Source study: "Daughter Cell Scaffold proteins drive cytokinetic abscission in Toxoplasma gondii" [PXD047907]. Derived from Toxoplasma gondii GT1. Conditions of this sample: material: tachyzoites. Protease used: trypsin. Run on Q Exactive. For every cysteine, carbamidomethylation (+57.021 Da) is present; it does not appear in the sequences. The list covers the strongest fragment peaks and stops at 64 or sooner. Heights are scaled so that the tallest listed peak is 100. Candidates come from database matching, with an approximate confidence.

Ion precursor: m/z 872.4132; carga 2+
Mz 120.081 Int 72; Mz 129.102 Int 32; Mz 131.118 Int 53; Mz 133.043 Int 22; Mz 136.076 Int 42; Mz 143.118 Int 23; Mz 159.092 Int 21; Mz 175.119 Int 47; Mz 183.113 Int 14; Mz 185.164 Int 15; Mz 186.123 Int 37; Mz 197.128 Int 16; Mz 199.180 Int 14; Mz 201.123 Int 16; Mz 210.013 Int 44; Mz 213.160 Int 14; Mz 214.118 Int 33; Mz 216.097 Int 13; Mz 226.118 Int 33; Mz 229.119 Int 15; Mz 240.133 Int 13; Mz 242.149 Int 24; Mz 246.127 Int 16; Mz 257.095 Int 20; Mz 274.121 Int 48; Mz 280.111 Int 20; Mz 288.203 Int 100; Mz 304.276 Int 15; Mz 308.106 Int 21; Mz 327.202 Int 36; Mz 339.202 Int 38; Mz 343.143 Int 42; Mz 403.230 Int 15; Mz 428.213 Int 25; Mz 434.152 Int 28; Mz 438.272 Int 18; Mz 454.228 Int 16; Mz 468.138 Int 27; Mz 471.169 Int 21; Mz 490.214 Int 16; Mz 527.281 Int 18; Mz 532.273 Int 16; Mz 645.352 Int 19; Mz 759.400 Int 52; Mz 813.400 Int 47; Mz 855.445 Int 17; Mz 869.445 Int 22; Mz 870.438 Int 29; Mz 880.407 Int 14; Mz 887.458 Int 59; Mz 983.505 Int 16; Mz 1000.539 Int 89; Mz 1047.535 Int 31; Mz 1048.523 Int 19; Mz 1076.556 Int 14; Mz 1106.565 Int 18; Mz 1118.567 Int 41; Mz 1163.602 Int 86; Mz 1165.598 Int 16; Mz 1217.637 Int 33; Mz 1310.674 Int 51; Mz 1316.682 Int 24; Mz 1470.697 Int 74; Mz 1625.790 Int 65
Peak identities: y1 +R = 175.12; y2 +L = 288.20; y3 +D = 403.23; y4 +E = 532.27; y5 +L = 645.35; y6 +N = 759.40; y7 +Q = 887.46; y8 +L = 1000.54; y9 +Y = 1163.60; y10 +F = 1310.67; y11 +C = 1470.70; b2 +LC = 274.12; b3 +C = 434.15; y7-H2O = 869.45; y7-NH3 = 870.44; y8-NH3 = 983.51; a2 = 246.13; int(DL-CO) = 201.12; int(DL) = 229.12; int(LQ) = 242.15; int(CF-CO) = 280.11; int(CF) = 308.11; int(CCF) = 468.14; int(CFY) = 471.17; immonium F = 120.08; immonium C(cam) = 133.04; immonium Y = 136.08
Match: LCCFYLQNLEDLR
P(correct): 99%
Modifications: only the fixed ones; Monoisotopic mass: 1742.8120 Da; Mass error: -0.1 ppm; Cleavages seen: 11 of 12; Species: Toxoplasma gondii; Stretches of unproven order: L1-C2